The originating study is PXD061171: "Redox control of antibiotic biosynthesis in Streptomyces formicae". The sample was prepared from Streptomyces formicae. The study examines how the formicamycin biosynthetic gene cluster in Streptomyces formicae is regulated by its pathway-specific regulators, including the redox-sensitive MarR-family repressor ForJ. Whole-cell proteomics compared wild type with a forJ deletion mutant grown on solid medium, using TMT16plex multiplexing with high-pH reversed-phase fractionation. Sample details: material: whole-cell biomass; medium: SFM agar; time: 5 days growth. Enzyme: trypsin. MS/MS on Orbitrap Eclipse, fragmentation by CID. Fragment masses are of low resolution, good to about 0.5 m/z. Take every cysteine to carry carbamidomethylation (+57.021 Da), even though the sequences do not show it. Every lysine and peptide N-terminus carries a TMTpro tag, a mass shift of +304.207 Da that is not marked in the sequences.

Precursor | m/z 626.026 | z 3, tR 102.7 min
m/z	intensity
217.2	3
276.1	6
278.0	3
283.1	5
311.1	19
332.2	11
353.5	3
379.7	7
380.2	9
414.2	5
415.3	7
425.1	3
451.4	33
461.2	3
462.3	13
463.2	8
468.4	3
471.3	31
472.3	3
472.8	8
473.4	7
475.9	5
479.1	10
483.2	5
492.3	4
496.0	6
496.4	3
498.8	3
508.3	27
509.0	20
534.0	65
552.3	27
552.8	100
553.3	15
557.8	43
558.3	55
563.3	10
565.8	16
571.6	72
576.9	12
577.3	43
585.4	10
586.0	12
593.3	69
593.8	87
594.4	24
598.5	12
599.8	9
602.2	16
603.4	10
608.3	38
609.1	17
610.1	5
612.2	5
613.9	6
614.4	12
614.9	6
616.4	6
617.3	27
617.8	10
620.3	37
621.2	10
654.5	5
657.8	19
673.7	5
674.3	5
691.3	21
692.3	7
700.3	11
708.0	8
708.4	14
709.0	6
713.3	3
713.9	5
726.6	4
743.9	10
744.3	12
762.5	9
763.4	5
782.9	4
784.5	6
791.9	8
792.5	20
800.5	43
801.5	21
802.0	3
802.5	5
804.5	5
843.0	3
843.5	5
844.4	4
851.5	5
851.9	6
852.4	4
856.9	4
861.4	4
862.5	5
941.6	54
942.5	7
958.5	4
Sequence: VAVAIADAVAAGTWTR 0.90
Mods: only the fixed ones
Molecular formula: C78[13C]7H139N21[15N]2O24
Calculated monoisotopic mass: 1875.0539 Da
Explained intensity: 23%
Backbone bonds with an ion: 8 of 15
Organism: Streptomyces formicae
Precursor neutral mass: 1875.056 Da
Order not shown by the fragments: V1-A4, I5-A8, T15-R16
Fragment annotation: 593.8 b10++, 557.8 b9++, 620.3 y5, 508.3 b8++, 691.3 y6, 657.8 b12++, 602.2 y5-H2O, 708.4 b13++, 462.3 y3, 744.3 y7-H2O, 621.2 y5 13C, 563.3 y4, 762.5 y7, 791.9 b14-H2O++, 692.3 y6 13C, 616.4 y12++, 276.1 y2, 763.4 y7 13C, 861.4 y8